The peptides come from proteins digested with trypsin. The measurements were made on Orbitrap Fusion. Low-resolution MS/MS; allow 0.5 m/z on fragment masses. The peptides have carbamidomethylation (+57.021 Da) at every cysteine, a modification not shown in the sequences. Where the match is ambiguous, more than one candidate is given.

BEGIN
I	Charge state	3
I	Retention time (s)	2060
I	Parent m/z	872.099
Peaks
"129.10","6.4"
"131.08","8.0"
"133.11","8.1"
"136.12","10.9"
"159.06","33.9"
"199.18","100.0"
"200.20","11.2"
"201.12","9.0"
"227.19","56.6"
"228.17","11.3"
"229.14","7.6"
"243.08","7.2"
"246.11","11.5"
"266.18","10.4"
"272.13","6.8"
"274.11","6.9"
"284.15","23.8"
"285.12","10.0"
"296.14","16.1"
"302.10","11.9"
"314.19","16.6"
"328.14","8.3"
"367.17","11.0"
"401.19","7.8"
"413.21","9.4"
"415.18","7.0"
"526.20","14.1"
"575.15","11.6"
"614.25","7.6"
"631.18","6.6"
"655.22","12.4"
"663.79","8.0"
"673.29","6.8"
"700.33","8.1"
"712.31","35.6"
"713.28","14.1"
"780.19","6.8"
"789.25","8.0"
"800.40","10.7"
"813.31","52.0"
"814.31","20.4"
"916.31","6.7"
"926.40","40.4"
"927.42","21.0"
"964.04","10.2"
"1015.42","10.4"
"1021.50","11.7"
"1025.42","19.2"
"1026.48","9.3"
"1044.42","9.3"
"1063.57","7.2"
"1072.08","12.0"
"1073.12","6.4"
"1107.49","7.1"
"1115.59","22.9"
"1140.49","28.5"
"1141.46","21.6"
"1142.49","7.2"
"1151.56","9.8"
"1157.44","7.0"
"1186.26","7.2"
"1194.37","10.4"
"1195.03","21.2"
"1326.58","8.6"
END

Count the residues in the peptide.
23 residues.

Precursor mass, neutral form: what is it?
(m/z − 1.00728) × 3 = 2613.275 Da.

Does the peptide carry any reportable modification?
Nope.

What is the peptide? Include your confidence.
LLSASTDNNVCIWDVLTGELEHK
Posterior probability: 0.99
Close rivals: -

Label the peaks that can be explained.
{"y1-H2O": 129.10, "immonium W": 159.06, "a2": 199.18, "b2": 227.19, "y2": 284.15, "b3-H2O": 296.14, "b3": 314.19, "y5^2": 328.14, "b4-H2O": 367.17, "y3": 413.21, "y4": 526.20, "y5": 655.22, "y11^2": 663.79, "y6": 712.31, "y6 13C": 713.28, "y13^2": 800.40, "y7": 813.31, "y7 13C": 814.31, "b9": 916.31, "y8": 926.40, "y8 13C": 927.42, "y16^2": 964.04, "b10": 1015.42, "y17^2": 1021.50, "y9": 1025.42, "y9 13C": 1026.48, "y18^2": 1072.08, "y19^2": 1115.59, "y10": 1140.49, "y10 13C": 1141.46, "y21^2": 1195.03, "y11": 1326.58}

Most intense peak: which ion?
For m/z 199.18, the assignment is a2: the first 2 residues (LL), charge 1+, minus CO.

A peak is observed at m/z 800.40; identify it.
m/z 800.40 represents y13^2, namely the last 13 residues (CIWDVLTGELEHK), charge 2+.

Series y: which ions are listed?
y2, y3, y4, y5, y6, y7, y8, y9, y10, y11, y13, y16, y17, y18, y19 and y21.

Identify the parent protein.
Retinoblastoma-binding protein 5 homolog (Rbbp5, Q9VPH8, Drosophila melanogaster), residues 81 to 103.